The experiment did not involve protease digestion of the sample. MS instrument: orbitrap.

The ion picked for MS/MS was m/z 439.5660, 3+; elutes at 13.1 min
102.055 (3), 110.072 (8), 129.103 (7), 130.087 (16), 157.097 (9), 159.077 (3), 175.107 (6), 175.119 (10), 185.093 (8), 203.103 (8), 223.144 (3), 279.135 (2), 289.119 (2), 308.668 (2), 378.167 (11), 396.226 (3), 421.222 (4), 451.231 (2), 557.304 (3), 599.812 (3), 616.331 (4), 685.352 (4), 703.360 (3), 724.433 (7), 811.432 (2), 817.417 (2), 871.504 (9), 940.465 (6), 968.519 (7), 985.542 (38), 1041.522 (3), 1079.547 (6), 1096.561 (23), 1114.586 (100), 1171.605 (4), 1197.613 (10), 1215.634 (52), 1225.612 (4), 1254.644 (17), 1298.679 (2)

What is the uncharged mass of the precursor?
The m/z less the proton mass (1.00728), all multiplied by 3, is 1315.676 Da.

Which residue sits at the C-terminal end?
Arginine (R).

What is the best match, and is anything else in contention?
TTENFGHRAKR
Estimated confidence: confident

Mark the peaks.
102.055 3 E immonium
110.072 8 H immonium
129.103 7 ?
130.087 16 ?
157.097 9 ?
159.077 3 ?
175.107 6 a(2)
175.119 10 y(1)
185.093 8 b(2)-18
203.103 8 b(2)
223.144 3 ?
279.135 2 ?
289.119 2 ?
308.668 2 ?
378.167 11 ?
396.226 3 ?
421.222 4 ?
451.231 2 ?
557.304 3 ?
599.812 3 y(10)-17^2
616.331 4 ?
685.352 4 ?
703.360 3 ?
724.433 7 y(6)
811.432 2 ?
817.417 2 ?
871.504 9 y(7)
940.465 6 ?
968.519 7 y(8)-17
985.542 38 y(8)
1041.522 3 ?
1079.547 6 ?
1096.561 23 ?
1114.586 100 y(9)
1171.605 4 ?
1197.613 10 y(10)-18
1215.634 52 y(10)
1225.612 4 ?
1254.644 17 ?
1298.679 2 ?

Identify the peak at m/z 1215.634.
m/z 1215.634, ion y(10), the last 10 residues (TENFGHRAKR), charge 1+.

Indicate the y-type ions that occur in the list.
y1, y6, y7, y8, y9 and y10.